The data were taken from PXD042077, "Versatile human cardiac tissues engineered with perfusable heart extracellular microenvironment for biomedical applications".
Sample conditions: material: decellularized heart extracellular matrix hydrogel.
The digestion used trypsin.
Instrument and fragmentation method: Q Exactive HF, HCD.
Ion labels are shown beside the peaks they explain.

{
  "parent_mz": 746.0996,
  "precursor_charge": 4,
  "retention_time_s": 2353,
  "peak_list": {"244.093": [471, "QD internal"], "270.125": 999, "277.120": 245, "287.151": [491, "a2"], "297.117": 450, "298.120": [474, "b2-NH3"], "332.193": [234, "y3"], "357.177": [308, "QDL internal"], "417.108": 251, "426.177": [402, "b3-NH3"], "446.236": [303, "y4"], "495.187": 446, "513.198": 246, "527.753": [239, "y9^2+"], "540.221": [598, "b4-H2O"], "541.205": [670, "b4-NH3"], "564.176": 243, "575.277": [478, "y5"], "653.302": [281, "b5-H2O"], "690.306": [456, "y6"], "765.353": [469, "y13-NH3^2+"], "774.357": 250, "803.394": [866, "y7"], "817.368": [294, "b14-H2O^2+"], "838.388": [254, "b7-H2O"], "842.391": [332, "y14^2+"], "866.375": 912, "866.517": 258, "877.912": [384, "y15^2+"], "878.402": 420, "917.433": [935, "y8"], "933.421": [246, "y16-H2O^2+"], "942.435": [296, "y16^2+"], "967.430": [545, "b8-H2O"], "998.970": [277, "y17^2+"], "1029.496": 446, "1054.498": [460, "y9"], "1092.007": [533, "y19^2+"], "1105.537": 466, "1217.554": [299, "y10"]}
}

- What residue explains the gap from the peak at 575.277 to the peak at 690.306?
  A residue mass of 115.027, that of aspartate (D), matches the observed gap of 115.029.

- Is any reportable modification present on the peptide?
  No, nothing to report.

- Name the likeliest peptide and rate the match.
  QWQDLQGEIEAHTDIYHNLDENGQK (99%)